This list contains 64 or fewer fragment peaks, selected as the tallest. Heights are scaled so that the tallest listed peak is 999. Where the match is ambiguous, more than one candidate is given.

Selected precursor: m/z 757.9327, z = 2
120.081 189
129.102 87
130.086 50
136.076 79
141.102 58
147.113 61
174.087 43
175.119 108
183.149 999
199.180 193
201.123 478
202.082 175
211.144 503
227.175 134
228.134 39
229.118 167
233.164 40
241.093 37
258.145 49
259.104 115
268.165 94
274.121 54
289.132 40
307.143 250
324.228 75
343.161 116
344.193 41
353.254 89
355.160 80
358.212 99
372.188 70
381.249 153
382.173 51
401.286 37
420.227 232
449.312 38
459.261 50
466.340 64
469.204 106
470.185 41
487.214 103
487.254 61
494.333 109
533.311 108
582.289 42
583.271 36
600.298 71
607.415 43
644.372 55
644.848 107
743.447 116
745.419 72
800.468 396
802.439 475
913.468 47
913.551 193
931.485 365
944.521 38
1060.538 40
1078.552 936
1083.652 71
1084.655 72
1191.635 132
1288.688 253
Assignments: y1+ +R = 175.119; y3+ +IL = 401.286; y5+ +NE = 644.372; y6+ +T = 745.419; y7+ +G = 802.439; y8+ +E = 931.485; y9+ +F = 1078.552; y10+ +I = 1191.635; y11+ +P = 1288.688; y11++ = 644.848; b2+ +IL = 227.175; b3+ +P = 324.228; y8-H2O+ = 913.468; y9-H2O+ = 1060.538; a2+ = 199.180; internal PIF = 358.212; internal PIFE = 487.254; imm F = 120.081
Candidate peptides:
- ILPIFEGTNEILR (very high, 99%)
Mods: none
Calculated mass: 1513.8504 Da
Precursor error: +0.3 ppm
Intensity explained: 36%
Bonds covered: 9 of 12
Taxon: Dicentrarchus labrax

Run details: Species of origin: Dicentrarchus labrax. The sample: material: liver; time: 85 days of feeding. Protease used: trypsin. Spectra from Q Exactive.